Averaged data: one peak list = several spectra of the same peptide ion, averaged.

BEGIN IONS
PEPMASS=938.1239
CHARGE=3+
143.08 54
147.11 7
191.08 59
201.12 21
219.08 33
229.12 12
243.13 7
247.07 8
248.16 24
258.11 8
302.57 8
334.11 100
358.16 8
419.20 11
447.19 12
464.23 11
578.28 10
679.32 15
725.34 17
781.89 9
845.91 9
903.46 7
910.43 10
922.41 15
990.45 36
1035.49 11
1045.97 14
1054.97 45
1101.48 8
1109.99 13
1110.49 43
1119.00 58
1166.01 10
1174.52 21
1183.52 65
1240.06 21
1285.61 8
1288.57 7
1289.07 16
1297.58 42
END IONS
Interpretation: IQTEVFRLPSTC(+57.02)FAEEN(+0.98)GSIVNSGR, very weak / IQ(+0.98)TEVFRLPSTC(+57.02)FAEENGSIVNSGR, very weak / IQTEVFRLPSTC(+57.02)FAEENGSIVN(+0.98)SGR, very weak / SLM(+15.99)IDQAFISASSWSVRGISTPAEDK, very weak
Matched peaks for the first candidate:
  781.89 b13-17^2+

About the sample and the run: Derived from Escherichia coli. The peptide ions were fragmented by HCD.